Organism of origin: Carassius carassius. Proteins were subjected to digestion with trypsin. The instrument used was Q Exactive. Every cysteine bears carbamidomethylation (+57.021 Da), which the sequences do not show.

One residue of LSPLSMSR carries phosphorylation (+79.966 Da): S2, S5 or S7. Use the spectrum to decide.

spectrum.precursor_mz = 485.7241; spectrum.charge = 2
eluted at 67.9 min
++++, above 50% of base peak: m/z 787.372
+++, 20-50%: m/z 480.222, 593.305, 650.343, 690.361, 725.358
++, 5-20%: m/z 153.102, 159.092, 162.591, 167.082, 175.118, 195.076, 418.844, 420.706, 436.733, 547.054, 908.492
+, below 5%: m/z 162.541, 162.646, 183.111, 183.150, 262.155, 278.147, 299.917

ion(s): y4 at 480.222, y5 at 593.305 and y6 at 690.361 | fits: S2 | does not fit: S5. When tested against y4 at 480.222, y5 at 593.305 and y6 at 690.361, the placement at S2 holds and the placement at S7 does not. Answer: S2 (LS[Phospho]PLSMSR).

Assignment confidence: 99%
Fragment assignments: y1 (175.12); b2-98 (183.11); precursor-98^2 (436.73); y4 (480.22); y5 (593.31); y6 (690.36)